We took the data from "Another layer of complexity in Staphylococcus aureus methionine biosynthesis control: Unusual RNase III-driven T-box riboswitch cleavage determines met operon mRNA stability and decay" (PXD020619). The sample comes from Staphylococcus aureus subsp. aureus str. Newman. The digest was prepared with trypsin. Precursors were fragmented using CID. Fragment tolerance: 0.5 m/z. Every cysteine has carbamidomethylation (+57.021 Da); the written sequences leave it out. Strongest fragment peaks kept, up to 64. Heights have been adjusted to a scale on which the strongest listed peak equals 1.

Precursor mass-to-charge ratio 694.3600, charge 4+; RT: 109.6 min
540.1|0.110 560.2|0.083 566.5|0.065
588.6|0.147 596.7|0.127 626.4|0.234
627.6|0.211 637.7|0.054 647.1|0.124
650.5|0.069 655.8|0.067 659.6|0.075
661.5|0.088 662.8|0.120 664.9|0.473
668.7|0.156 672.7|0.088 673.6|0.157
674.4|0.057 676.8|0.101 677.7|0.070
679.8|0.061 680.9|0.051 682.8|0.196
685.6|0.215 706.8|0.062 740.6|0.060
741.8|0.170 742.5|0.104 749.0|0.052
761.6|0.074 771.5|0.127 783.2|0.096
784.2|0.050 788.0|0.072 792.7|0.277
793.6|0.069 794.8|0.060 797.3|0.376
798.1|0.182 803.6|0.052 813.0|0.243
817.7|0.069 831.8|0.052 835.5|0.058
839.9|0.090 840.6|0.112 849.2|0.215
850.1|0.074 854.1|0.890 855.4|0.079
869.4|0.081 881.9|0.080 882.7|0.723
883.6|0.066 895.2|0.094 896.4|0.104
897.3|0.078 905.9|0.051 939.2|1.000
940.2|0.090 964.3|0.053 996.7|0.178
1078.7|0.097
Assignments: 869.4 -> y(7); 741.8 -> y(14)^2; 792.7 -> y(15)^2; 849.2 -> y(16)^2; 771.5 -> b(7); 1078.7 -> b(10); 647.1 -> b(12)^2; 761.6 -> b(15)^2
Proposed peptide: DGFTK(+8)VDPPILTASAPEGTSELFHTK(+8) [85%]
Modified residues: a heavy SILAC label on K5 and a heavy SILAC label on K26; Elemental formula: C112[13C]12H192N26[15N]4O41; Error: -1.3 ppm; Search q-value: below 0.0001; Observed mass: 2773.411 Da; Residues the ladder does not order: D1-D7, P8-I10, A13-A15, P16-T19, S20-K26